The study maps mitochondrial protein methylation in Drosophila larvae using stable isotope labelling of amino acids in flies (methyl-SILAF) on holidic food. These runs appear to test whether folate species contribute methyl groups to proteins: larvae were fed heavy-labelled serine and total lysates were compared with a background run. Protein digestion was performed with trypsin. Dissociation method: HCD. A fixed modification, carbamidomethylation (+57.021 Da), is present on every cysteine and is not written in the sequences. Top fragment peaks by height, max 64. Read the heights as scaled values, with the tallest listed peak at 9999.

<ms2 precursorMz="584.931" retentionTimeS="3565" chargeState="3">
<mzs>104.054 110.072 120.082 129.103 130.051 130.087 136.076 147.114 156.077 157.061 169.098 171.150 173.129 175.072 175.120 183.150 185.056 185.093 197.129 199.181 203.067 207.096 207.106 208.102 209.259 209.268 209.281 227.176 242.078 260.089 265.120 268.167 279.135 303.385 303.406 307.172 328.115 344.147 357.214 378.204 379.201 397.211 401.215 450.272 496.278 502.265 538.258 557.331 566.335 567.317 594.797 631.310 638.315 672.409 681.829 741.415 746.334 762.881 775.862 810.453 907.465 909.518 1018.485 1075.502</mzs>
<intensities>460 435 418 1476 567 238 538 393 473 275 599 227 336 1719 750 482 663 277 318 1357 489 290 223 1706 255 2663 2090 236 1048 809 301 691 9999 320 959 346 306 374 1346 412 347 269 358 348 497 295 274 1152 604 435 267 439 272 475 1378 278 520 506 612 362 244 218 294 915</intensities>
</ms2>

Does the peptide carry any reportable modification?
Negative.

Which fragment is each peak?
imm M = 104.054 | a2 = 175.072 | y1 = 175.120 | b2-H2O = 185.056 | b2 = 203.067 | b3-H2O = 242.078 | b3 = 260.089 | y3 = 401.215 | y4 = 502.265 | y10^2 = 538.258 | y11^2 = 594.797 | y5 = 631.310 | y12^2 = 638.315 | y13^2 = 681.829 | y6 = 746.334 | y15^2 = 775.862 | y9 = 1018.485 | y10 = 1075.502

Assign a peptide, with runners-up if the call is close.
{"DSGMSSLGGSKDETPER": "near certain"}

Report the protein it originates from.
Mitochondrial import receptor subunit TOM22 homolog (mge, Q9VZL1), residues 13 to 29.

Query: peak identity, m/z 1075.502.
That's y10 at m/z 1075.502, in other words the last 10 residues (GGSKDETPER), charge 1+.